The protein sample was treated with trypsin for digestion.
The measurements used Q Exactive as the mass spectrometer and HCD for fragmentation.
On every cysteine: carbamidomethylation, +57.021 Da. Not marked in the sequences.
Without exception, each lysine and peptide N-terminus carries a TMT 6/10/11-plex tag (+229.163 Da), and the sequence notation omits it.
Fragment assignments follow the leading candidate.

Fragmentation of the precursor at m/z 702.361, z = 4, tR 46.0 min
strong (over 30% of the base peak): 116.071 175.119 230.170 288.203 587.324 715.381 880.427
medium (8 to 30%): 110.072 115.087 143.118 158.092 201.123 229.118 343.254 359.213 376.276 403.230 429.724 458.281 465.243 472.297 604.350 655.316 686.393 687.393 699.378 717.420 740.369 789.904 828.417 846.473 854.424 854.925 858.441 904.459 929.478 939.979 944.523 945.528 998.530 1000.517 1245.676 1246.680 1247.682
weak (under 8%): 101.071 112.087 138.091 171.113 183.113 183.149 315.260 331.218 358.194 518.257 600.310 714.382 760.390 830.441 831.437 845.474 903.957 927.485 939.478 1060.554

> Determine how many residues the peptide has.
Peptide length = 22 residues.

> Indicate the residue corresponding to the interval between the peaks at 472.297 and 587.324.
The gap equals 115.027 and corresponds to aspartate (D), which has a residue mass of 115.027.

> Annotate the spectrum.
175.119 -> y1 +R | 403.230 -> y3 +LD | 518.257 -> y4 +D | 655.316 -> y5 +H | 880.427 -> y7 +PQ | 740.369 -> y12++ | 789.904 -> y13++ +V | 854.424 -> y14++ +E | 903.957 -> y15++ +V | 939.478 -> y16++ +A | 359.213 -> b1 +E | 472.297 -> b2 +I | 587.324 -> b3 +D | 715.381 -> b4 +Q | 858.441 -> b5 +E[+14.0157] | 929.478 -> b6 +A | 1000.517 -> b7 +A | 158.092 -> y1-NH3 | 331.218 -> a1 | 830.441 -> a5 | 143.118 -> int AV-CO | 171.113 -> int AV | 201.123 -> int ID-CO | 229.118 -> int ID | 101.071 -> Imm-Q | 110.072 -> Imm-H | 112.087 -> Imm-R-NH3 | 230.170 -> intact tag | 854.925 -> y14++ isotope | 904.459 -> y15++ isotope | 939.979 -> y16++ isotope

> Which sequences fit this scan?
EIDQE[+14.0157]AAVEVSQLRDPQHDLDR
Certainty: high, 90%
Close rivals: n/a